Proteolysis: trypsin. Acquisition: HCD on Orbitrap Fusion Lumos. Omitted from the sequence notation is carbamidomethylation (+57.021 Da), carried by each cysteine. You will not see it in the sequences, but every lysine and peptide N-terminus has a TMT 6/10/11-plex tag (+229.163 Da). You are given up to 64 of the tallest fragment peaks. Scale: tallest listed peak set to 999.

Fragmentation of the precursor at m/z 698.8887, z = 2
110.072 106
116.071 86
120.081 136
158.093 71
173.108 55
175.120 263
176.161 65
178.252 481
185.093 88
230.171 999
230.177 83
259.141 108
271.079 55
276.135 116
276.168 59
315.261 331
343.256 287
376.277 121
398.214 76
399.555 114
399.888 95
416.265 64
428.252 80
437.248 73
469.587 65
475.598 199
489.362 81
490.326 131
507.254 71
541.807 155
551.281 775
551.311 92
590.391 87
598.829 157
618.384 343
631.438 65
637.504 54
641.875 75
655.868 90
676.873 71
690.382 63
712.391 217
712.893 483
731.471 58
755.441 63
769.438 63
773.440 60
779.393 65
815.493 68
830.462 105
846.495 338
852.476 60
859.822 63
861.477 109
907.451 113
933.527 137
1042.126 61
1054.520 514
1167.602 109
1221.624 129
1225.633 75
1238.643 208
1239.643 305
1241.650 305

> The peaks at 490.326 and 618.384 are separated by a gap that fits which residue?
Taking the difference yields 128.058, in agreement with glutamine (Q), residue mass 128.059.

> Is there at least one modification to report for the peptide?
None to report.

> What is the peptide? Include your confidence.
IFQLDSSTTR
Estimated probability: 0.99

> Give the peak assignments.
imm F at 120.081, y1-NH3 at 158.093, y1 at 175.120, intact tag at 230.171, y2-NH3 at 259.141, y2 at 276.168, a1 at 315.261, b1 at 343.256, b2 at 490.326, y5 at 551.281, a3 at 590.391, b3 at 618.384, b4 at 731.471, y7 at 779.393, b5 at 846.495, y8 at 907.451, b6 at 933.527, y9 at 1054.520

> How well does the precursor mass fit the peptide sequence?
By calculation the m/z is 698.8853, which means an error of +4.8 ppm.